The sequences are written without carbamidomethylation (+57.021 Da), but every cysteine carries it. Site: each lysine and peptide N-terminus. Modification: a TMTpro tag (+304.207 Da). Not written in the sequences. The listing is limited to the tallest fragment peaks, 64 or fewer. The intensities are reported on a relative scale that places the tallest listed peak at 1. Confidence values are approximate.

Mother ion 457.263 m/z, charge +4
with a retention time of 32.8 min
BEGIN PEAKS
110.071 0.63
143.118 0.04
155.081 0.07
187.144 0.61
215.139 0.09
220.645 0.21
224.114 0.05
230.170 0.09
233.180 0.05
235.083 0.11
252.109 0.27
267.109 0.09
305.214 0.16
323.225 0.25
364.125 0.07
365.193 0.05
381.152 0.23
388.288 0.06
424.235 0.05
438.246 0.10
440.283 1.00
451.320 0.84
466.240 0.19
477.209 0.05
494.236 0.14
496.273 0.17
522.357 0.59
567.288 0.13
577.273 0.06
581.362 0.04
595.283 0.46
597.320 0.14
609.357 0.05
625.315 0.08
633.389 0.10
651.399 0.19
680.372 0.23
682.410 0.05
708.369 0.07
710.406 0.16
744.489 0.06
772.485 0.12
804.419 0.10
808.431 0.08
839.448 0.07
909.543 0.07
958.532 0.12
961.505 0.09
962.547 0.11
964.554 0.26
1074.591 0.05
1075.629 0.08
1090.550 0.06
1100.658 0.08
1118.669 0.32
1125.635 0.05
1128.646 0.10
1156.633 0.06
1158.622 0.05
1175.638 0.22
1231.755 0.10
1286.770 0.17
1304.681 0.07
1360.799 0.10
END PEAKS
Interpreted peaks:
451.320	y1 +K
522.357	y2 +A
651.399	y3 +E
633.389	b3 +TLN
1175.638	b7
1304.681	b8 +E
909.543	y5-H2O
365.193	internal LNH
381.152	internal NHE
494.236	internal LNHE
110.071	Imm-H
305.214	cleaved tag
Top candidate: TLNHEIYEAK
Reliability: very likely
Modifications: only the fixed ones; Calculated monoisotopic mass: 1825.0231 Da; Explained intensity: 31%; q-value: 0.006; Precursor neutral mass: 1825.023 Da

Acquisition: organism=Rattus norvegicus. Recorded for this sample: material: hippocampus; time: aged (70 weeks old at start); tmt mix: ethanol gavage and water gavage rats; fraction: 1. Enzymatic digestion was performed using trypsin. The mass spectrometer used for acquisition was Q Exactive HF.